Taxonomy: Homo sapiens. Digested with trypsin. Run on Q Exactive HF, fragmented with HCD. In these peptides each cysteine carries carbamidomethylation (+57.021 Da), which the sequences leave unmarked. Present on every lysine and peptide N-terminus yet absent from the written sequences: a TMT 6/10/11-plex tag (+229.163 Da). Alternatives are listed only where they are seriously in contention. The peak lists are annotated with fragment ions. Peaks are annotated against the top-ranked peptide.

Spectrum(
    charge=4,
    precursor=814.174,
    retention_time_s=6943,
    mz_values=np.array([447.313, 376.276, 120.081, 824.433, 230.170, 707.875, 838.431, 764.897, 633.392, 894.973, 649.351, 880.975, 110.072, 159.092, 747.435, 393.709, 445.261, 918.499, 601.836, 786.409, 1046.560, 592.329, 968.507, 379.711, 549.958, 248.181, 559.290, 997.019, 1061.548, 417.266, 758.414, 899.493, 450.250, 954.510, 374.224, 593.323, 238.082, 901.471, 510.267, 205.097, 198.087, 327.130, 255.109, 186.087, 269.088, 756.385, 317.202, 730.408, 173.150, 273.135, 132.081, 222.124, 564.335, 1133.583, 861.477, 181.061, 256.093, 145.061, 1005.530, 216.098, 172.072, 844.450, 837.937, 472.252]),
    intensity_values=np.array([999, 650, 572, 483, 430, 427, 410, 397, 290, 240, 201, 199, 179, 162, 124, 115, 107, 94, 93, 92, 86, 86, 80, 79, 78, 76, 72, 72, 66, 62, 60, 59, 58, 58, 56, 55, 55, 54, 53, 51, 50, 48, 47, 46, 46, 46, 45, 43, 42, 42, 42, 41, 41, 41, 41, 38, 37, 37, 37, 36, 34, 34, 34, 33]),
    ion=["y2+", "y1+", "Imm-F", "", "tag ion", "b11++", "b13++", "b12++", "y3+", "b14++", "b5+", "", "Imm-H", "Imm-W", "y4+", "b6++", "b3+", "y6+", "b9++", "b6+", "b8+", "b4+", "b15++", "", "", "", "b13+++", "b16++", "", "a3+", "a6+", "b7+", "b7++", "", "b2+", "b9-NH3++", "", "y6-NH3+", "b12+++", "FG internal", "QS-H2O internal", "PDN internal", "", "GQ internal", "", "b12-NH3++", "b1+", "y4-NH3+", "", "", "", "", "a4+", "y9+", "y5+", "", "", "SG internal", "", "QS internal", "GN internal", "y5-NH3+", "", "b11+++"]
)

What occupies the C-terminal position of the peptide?
Lysine, K.

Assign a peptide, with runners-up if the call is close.
SGAFGHLFRPDNFIFGQSGAGNNWAK (firm)